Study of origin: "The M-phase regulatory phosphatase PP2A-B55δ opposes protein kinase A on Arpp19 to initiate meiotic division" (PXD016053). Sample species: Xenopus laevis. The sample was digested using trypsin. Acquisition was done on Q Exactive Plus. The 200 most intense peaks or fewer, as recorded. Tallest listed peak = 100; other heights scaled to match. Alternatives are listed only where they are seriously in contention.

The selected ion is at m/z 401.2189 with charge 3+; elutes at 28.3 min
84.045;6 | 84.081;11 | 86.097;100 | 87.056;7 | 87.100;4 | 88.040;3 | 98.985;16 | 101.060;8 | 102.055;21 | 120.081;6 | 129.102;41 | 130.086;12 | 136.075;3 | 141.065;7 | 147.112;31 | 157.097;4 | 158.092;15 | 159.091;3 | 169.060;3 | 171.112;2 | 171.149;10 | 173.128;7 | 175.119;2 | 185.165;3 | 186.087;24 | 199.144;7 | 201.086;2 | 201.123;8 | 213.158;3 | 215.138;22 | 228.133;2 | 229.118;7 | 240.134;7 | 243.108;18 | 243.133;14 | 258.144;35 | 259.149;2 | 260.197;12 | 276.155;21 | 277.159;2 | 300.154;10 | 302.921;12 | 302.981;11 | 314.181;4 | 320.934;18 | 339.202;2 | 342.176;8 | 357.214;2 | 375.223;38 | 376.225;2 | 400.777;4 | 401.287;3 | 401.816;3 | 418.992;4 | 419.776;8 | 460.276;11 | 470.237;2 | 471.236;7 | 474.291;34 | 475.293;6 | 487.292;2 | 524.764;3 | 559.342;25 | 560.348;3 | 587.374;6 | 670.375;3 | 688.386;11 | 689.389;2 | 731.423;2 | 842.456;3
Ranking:
1. NAGVEGSLVVEK: high, 99%
Molecular formula: C51H88N14O19; Theoretical neutral mass: 1200.6350 Da; Mass error: -0.1 ppm; Explained intensity: 67%; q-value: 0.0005; Observed mass: 1200.635 Da; Stretches of unproven order: N1-A2, G6-S7
Marked peaks:
| m/z | ion |
|---|---|
| 84.045 | immonium E-H2O |
| 84.081 | immonium K-NH3 |
| 86.097 | immonium L/I |
| 87.056 | a1 |
| 87.100 | immonium L/I iso1 |
| 102.055 | immonium E |
| 129.102 | y1-H2O |
| 130.086 | y1-NH3 |
| 147.112 | y1 |
| 157.097 | int(GV) |
| 158.092 | a2 |
| 169.060 | b2-NH3 |
| 171.149 | int(VV-CO) |
| 173.128 | int(SL-CO) |
| 185.165 | int(LV-CO) |
| 186.087 | b2 |
| 199.144 | int(VV) |
| 201.123 | int(SL) |
| 213.158 | int(LV) |
| 228.133 | int(AGV) |
| 229.118 | int(VE) |
| 243.108 | b3 |
| 258.144 | y2-H2O |
| 259.149 | y2-H2O iso1 |
| 276.155 | y2 |
| 277.159 | y2 iso1 |
| 314.181 | a4 |
| 342.176 | b4 |
| 357.214 | y3-H2O |
| 375.223 | y3 |
| 376.225 | y3 iso1 |
| 474.291 | y4 |
| 475.293 | y4 iso1 |
| 587.374 | y5 |
| 731.423 | y7 |
| 842.456 | y8-H2O |